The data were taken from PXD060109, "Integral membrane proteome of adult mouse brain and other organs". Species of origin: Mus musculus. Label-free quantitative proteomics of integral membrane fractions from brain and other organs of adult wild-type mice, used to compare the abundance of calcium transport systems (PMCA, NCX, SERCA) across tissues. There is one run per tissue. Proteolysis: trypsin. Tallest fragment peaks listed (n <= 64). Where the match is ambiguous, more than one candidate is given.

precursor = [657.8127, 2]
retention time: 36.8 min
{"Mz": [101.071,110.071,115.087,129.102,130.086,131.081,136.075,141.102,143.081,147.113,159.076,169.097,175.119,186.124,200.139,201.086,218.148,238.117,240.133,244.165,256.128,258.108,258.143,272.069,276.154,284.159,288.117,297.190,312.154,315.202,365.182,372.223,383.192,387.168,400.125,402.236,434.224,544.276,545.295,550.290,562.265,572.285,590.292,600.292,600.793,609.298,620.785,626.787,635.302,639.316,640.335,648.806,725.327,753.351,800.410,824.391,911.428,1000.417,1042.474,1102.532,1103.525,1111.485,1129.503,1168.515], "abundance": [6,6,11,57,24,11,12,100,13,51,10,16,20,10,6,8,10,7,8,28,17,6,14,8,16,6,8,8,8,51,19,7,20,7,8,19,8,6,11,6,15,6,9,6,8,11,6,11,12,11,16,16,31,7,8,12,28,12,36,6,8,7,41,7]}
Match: [Carbamidomethyl]-KSMSVYC[Carbamidomethyl]SPAK
Assignment confidence: 50%
Competing matches: K[Carbamidomethyl]SMSVYC[Carbamidomethyl]SPAK (prob. 40%)
The peaks do not settle the modification site.
From protein: Sarcoplasmic/endoplasmic reticulum calcium ATPase 1 (Atp2a1, Q8R429)
Location: 492-502
Precursor neutral mass: 1313.611 Da
Explained peaks, taking the likeliest candidate: [(129.10, "y(1)-H2O"), (130.09, "y(1)-NH3"), (136.08, "imm. Y"), (141.10, "internal PA-CO"), (147.11, "y(1)"), (169.10, "internal PA"), (186.12, "b(1)"), (200.14, "y(2)-H2O"), (218.15, "y(2)"), (256.13, "b(2)-NH3"), (297.19, "y(3)-H2O"), (315.20, "y(3)"), (387.17, "b(3)-NH3"), (402.24, "y(4)"), (562.27, "y(5)"), (572.29, "b(5)-H2O"), (590.29, "b(5)"), (648.81, "p-H2O++"), (725.33, "y(6)"), (753.35, "b(6)"), (824.39, "y(7)"), (911.43, "y(8)"), (1000.42, "b(8)"), (1042.47, "y(9)"), (1111.49, "y(10)-H2O"), (1129.50, "y(10)"), (1168.52, "b(10)")]